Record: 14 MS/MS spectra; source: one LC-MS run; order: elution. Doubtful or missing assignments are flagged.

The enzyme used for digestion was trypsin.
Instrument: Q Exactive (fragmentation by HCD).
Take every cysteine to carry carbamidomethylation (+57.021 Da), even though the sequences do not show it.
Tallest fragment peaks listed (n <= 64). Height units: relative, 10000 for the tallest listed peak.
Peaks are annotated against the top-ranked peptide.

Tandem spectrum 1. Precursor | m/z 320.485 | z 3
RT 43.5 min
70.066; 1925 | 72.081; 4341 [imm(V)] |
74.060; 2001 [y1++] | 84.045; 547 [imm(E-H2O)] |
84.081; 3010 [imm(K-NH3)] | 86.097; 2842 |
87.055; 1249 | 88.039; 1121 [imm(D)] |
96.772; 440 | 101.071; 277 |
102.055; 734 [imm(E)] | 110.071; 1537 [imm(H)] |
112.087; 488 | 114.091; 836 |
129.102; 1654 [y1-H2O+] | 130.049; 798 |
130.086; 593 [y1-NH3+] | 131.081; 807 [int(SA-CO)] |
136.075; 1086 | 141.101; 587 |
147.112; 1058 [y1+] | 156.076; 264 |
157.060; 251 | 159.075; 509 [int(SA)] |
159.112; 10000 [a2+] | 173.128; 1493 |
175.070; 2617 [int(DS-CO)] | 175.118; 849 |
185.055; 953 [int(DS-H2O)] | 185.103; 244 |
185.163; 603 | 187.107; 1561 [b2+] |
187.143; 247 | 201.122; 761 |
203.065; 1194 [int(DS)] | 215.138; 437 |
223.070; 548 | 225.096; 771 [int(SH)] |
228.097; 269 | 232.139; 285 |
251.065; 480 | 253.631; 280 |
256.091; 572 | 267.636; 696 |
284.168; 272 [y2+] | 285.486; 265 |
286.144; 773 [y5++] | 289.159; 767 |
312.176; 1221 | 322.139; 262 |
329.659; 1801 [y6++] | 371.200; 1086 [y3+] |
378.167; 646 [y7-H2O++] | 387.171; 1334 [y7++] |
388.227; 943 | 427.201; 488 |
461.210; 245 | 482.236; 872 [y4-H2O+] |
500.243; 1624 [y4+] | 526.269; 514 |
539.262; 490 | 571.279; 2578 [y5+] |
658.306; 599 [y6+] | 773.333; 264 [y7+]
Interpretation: SVDSAESHK
Estimated confidence: 99%
Could also be: none close
Formula: C38H62N12O17 | Backbone bonds with an ion: 7 of 8 | Observed mass: 958.433 Da

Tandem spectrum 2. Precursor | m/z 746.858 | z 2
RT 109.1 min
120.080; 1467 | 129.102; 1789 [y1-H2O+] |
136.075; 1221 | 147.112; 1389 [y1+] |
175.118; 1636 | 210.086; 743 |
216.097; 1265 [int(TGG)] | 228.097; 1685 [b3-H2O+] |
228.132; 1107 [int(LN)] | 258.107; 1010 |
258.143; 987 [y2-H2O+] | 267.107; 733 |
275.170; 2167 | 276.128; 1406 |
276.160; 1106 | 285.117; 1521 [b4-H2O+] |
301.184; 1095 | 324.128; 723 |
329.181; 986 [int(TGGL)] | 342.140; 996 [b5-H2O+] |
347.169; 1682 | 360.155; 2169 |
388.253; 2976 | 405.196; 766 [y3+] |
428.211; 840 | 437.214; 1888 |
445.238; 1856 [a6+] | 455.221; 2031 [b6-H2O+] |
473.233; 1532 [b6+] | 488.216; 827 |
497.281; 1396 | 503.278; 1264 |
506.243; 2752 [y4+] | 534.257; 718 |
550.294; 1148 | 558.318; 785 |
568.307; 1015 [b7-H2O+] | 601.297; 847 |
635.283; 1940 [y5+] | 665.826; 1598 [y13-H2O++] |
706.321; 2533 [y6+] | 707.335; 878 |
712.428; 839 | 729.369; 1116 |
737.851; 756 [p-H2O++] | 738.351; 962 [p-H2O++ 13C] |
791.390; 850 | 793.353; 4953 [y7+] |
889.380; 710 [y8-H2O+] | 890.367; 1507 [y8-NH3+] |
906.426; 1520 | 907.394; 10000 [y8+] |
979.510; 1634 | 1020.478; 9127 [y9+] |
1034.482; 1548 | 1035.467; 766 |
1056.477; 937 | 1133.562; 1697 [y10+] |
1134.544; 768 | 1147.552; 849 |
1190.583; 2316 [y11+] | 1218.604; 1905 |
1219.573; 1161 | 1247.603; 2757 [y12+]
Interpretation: GSTGGLLNSAETEEK
Estimated confidence: 99%
Could also be: none close
Formula: C60H101N17O27 | Backbone bonds with an ion: 11 of 14 | Observed mass: 1491.701 Da

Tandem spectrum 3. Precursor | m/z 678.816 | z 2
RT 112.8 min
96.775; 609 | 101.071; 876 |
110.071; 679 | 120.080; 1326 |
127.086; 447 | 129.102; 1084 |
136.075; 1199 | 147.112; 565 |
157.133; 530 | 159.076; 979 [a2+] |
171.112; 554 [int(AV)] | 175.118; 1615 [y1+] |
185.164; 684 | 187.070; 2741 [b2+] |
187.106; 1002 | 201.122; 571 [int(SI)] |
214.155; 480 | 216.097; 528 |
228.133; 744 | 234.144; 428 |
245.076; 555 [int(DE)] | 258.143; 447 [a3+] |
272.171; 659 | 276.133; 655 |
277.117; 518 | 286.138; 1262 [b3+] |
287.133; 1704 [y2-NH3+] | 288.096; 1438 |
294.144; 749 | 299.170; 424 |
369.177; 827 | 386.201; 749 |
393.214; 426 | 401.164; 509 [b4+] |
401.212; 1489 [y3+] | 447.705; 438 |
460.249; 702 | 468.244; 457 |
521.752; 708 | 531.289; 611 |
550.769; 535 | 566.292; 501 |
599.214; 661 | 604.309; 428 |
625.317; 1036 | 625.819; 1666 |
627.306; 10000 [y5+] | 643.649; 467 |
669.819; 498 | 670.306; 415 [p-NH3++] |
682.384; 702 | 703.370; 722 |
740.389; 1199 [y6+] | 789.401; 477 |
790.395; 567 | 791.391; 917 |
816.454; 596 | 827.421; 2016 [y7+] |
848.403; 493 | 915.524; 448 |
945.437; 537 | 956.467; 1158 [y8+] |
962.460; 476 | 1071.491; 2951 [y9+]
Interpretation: DAVDESIPEPER
Estimated confidence: 99%
Could also be: none close
Formula: C56H89N15O24 | Backbone bonds with an ion: 8 of 11 | Observed mass: 1355.617 Da

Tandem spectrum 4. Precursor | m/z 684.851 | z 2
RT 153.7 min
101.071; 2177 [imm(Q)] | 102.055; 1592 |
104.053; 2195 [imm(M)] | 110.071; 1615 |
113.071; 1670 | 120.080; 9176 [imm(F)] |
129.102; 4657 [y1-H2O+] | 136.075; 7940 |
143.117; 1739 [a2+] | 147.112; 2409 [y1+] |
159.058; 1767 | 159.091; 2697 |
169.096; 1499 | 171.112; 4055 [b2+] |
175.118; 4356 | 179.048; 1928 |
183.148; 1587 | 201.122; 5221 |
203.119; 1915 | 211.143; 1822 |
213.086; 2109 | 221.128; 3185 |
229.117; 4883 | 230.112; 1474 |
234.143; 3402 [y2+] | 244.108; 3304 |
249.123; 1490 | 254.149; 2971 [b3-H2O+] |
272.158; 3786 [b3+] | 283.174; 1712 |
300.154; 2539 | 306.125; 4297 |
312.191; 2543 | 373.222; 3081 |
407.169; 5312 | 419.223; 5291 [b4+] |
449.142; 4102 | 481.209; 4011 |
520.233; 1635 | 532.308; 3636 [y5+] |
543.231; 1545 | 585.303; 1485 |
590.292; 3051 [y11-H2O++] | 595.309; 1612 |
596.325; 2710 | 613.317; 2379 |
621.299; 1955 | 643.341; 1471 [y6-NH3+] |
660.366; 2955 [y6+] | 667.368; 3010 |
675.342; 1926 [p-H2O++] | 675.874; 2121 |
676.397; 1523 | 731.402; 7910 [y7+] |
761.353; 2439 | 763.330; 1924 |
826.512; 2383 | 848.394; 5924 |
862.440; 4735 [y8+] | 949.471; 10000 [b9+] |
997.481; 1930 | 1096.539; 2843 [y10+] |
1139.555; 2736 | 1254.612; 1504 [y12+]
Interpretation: LGTFSMAQLGQSK via the M+1 peak
Estimated confidence: 99%
Could also be: none close
Formula: C59H98N16O19S | Backbone bonds with an ion: 11 of 12 | Observed mass: 1367.687 Da (M+1 peak)

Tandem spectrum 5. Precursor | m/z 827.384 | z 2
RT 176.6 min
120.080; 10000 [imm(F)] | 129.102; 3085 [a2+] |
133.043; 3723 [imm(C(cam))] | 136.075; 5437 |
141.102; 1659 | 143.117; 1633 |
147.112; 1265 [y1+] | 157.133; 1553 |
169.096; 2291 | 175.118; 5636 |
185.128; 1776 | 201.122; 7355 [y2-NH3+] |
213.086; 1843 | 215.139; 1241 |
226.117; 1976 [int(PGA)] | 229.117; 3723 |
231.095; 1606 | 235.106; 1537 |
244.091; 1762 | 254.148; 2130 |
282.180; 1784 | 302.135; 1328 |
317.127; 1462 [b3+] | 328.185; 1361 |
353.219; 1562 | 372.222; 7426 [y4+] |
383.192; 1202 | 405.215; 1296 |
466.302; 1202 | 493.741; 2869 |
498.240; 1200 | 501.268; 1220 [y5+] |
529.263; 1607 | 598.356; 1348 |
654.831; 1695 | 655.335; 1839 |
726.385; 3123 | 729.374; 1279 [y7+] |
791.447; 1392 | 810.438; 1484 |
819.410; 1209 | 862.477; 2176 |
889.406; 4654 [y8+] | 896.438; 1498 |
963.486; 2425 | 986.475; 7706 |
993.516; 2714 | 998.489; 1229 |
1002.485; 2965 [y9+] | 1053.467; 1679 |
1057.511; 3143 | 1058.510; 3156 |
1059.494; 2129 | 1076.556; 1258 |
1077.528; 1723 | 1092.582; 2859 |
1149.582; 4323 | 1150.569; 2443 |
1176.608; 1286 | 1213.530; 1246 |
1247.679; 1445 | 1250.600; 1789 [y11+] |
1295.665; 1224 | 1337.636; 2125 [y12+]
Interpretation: GVCSTFLCDIEPGAK
Estimated confidence: 99%
Could also be: none close
Formula: C70H112N18O24S2 | Backbone bonds with an ion: 8 of 14 | Observed mass: 1652.753 Da

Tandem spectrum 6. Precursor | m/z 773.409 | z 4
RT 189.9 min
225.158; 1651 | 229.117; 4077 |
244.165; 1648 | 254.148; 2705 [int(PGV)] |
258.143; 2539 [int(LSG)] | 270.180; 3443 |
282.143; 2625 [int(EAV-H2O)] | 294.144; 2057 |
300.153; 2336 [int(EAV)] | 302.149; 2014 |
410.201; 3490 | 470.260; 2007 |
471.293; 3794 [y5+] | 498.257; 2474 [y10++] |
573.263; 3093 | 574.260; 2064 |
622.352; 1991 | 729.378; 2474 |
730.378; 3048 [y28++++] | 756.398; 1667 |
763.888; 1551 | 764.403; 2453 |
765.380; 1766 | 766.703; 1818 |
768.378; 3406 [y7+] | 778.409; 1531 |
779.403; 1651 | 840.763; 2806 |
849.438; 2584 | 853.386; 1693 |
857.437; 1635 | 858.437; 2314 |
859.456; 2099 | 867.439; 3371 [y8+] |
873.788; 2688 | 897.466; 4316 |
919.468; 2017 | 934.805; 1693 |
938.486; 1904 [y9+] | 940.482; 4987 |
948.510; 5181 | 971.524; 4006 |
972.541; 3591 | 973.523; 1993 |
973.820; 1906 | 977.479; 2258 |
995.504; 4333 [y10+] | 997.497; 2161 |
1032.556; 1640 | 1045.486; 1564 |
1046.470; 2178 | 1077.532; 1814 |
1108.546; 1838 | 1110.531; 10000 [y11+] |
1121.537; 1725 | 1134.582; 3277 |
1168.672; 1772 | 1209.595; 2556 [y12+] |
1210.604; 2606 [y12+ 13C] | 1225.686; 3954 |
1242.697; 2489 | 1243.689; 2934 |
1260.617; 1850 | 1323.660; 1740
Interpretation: GLLEAVTDRPELLSGLNTVDGAVCHPGVAK via the M+2 peak
Estimated confidence: 90%
Could also be: none close
Formula: C133H222N38O44S | Backbone bonds with an ion: 8 of 29 | Observed mass: 3089.607 Da (M+2 peak)

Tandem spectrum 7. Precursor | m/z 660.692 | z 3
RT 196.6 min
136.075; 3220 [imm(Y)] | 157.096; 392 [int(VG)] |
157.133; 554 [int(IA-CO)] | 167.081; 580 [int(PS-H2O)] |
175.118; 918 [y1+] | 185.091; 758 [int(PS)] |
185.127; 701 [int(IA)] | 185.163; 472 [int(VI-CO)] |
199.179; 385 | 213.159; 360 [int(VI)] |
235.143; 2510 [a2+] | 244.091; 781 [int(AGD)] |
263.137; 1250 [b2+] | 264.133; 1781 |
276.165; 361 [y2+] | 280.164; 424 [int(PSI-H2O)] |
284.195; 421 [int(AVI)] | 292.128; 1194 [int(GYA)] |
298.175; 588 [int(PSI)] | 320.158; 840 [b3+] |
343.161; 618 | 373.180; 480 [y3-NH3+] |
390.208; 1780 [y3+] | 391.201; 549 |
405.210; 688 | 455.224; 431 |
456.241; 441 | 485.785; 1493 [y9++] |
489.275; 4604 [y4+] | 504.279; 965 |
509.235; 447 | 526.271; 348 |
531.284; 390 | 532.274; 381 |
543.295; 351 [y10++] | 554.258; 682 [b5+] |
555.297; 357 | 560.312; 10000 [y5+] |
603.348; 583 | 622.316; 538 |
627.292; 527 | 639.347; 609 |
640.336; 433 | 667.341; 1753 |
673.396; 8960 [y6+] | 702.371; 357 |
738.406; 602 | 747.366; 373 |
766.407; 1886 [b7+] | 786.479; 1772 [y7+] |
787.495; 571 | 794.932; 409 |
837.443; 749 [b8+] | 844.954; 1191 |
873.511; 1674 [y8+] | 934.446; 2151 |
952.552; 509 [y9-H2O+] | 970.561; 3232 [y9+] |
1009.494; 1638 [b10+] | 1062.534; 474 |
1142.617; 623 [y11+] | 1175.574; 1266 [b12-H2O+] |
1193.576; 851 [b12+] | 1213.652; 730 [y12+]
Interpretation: YVGYAVIAGDPSILAVNTR via the M+1 peak
Estimated confidence: 98%
Could also be: none close
Formula: C90H143N23O27 | Backbone bonds with an ion: 15 of 18 | Observed mass: 1979.054 Da (M+1 peak)

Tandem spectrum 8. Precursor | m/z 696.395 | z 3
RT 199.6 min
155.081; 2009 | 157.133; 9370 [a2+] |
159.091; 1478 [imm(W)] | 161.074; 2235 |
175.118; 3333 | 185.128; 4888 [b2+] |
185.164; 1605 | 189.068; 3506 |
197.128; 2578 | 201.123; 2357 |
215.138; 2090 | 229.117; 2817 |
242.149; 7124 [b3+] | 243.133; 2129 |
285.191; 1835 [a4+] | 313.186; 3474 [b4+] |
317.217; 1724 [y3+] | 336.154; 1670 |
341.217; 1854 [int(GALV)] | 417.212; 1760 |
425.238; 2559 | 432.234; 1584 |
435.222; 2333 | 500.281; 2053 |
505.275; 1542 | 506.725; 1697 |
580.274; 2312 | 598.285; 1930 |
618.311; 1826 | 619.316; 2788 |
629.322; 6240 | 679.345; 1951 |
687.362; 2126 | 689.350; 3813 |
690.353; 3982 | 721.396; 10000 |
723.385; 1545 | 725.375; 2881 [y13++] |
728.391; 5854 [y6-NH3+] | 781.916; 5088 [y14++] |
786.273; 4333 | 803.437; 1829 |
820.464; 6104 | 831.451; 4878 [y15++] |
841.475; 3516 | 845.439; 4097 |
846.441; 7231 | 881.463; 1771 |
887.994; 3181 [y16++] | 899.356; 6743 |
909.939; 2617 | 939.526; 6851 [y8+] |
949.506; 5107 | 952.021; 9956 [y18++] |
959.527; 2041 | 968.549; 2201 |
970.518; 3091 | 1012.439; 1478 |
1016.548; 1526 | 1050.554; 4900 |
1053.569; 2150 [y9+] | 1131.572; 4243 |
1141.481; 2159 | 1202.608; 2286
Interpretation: ALGALVITASHNPPEWLGLK
Estimated confidence: 90%
Could also be: none close
Formula: C97H155N25O26 | Backbone bonds with an ion: 9 of 19 | Observed mass: 2086.163 Da

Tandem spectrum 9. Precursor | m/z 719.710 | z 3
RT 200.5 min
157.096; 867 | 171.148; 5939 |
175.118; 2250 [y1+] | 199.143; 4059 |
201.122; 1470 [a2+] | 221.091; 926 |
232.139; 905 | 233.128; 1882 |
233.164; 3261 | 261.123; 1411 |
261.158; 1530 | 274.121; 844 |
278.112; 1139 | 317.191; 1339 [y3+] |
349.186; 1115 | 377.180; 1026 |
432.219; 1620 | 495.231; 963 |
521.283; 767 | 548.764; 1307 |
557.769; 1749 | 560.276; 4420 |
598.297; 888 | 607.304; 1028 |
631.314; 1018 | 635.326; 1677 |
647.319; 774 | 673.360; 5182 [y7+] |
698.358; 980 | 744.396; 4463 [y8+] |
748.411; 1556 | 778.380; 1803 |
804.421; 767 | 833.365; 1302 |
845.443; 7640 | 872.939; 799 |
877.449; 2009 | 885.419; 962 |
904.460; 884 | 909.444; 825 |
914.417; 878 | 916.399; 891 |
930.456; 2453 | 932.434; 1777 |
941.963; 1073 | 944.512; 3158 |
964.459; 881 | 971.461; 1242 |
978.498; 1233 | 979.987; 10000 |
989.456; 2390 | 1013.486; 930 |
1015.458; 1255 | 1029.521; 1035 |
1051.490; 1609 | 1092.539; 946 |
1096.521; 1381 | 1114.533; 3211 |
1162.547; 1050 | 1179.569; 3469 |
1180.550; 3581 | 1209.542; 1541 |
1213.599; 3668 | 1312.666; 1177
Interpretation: LDLTTLPSAEDLAAAGADLAAR via the M+2 peak
Estimated confidence: 55%
Could also be: something else 45%
Observed mass: 2156.108 Da (M+2 peak)

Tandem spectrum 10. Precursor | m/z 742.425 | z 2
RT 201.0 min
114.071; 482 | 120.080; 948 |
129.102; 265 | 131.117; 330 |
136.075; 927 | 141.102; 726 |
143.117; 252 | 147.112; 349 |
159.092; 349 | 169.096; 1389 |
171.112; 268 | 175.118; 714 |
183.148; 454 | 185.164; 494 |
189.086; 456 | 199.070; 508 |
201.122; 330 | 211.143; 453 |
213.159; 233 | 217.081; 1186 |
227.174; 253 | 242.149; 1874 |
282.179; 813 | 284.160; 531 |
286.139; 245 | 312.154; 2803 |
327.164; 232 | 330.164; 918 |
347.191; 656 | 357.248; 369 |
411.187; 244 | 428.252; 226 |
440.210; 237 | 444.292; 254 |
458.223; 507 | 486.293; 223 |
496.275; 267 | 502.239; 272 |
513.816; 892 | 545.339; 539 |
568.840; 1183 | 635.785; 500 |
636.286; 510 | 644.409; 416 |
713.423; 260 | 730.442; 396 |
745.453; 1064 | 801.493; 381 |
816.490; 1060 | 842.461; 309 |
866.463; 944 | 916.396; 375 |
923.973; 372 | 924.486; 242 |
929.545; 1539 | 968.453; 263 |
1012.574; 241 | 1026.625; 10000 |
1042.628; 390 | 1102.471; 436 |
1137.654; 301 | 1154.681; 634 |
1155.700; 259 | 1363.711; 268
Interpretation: unassigned
Observed mass: 1482.835 Da

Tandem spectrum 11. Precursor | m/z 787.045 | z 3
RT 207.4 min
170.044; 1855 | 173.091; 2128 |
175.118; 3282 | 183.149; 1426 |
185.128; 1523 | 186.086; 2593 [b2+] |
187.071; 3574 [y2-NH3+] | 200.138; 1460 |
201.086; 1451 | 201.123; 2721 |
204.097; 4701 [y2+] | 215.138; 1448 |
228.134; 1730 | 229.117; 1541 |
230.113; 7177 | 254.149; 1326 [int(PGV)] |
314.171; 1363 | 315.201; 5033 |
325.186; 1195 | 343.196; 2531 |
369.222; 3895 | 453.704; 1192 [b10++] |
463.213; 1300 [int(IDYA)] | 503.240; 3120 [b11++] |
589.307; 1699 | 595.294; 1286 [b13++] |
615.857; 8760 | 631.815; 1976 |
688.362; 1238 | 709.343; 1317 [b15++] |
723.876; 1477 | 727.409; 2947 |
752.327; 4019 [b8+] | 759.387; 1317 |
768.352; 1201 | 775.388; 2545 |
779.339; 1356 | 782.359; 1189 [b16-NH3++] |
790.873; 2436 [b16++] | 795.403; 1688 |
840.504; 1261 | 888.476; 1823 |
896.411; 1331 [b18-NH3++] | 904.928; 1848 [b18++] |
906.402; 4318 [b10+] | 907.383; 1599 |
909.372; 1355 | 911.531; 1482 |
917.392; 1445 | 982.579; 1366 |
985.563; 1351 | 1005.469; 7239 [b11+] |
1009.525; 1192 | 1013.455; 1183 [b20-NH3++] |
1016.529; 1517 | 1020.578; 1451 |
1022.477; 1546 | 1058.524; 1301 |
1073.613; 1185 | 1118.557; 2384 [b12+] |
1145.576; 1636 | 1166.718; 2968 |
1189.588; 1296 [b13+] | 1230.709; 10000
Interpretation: ANHGISGDPGVIANNYIDYAINA
Estimated confidence: 90%
Could also be: none close
Formula: C103H155N29O35 | Backbone bonds with an ion: 10 of 22 | Observed mass: 2358.113 Da

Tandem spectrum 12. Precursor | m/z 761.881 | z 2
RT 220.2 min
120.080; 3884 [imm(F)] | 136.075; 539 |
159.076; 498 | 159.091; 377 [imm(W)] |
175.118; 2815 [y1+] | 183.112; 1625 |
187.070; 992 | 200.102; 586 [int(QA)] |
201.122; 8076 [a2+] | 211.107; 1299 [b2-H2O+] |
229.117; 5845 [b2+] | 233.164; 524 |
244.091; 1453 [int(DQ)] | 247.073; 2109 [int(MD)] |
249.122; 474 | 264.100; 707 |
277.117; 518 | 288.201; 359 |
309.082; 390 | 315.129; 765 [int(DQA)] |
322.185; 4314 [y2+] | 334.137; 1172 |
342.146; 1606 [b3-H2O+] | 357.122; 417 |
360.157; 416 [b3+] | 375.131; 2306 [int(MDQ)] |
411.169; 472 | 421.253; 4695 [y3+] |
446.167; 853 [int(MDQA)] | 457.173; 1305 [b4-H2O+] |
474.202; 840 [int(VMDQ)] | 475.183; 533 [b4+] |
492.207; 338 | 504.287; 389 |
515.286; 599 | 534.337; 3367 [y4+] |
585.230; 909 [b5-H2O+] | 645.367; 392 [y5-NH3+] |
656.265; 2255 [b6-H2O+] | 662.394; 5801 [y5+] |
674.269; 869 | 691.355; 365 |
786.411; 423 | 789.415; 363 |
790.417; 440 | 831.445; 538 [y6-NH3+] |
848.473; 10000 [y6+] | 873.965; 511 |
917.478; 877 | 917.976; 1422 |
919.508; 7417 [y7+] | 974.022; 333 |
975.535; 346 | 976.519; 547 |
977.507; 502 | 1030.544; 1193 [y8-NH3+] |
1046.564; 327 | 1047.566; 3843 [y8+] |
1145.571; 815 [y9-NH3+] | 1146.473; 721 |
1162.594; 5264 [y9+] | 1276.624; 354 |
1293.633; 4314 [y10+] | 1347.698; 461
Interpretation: EVMDQAWQIVFR via the M+1 peak
Estimated confidence: 99%
Could also be: none close
Formula: C69H104N18O19S | Backbone bonds with an ion: 10 of 11 | Observed mass: 1521.747 Da (M+1 peak)

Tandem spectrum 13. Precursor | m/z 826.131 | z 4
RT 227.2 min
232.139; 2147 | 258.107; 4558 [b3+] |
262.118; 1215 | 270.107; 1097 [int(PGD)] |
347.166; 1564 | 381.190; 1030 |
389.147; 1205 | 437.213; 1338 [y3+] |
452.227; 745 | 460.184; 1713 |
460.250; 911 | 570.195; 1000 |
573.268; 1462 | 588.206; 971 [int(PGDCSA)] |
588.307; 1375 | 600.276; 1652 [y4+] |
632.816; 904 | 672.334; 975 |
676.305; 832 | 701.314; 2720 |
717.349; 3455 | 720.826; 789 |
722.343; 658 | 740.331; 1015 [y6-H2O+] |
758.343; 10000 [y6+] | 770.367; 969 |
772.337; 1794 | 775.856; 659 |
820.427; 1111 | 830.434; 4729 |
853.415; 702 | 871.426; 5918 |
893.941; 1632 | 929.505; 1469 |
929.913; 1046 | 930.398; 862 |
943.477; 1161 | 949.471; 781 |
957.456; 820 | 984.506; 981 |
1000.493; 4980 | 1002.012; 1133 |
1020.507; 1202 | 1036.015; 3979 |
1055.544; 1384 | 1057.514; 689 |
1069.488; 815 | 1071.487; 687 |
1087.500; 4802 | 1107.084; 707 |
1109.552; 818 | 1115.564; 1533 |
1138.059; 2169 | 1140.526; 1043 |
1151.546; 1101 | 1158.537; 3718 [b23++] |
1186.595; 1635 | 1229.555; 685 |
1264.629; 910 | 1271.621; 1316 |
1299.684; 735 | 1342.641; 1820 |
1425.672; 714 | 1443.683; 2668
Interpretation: DAAIAIANDRN[Deamidated]GITPGDCSALMSEVGTYFDR
Estimated confidence: 45%
Could also be: DAAIAIAN[Deamidated]DRNGITPGDCSALMSEVGTYFDR 10%; something else 45%
The peaks do not settle the modification site.
Observed mass: 3300.495 Da

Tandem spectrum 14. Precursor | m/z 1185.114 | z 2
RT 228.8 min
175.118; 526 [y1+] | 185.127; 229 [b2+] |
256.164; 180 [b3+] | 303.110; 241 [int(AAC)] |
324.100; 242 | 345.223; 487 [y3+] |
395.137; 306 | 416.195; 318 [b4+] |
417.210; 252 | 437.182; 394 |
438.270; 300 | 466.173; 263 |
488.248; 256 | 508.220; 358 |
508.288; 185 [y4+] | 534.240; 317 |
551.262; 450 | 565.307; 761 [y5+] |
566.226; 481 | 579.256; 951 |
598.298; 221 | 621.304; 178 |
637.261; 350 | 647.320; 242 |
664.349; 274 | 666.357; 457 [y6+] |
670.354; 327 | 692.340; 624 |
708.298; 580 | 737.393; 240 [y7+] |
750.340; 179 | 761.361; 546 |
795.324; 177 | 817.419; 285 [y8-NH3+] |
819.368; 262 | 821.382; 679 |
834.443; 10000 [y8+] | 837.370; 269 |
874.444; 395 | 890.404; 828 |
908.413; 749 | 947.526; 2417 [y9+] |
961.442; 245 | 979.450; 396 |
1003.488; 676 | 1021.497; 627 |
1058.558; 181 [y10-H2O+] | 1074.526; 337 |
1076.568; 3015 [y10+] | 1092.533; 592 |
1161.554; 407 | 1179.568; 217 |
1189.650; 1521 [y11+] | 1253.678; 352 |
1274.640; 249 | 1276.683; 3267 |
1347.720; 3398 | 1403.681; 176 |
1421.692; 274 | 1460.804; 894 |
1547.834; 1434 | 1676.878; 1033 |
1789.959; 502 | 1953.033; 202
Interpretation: LAACFLESLATLEIPATGYGIR via the M+3 peak
Estimated confidence: 90%
Could also be: none close
Formula: C107H172N26O32S | Backbone bonds with an ion: 13 of 21 | Observed mass: 2368.213 Da (M+3 peak)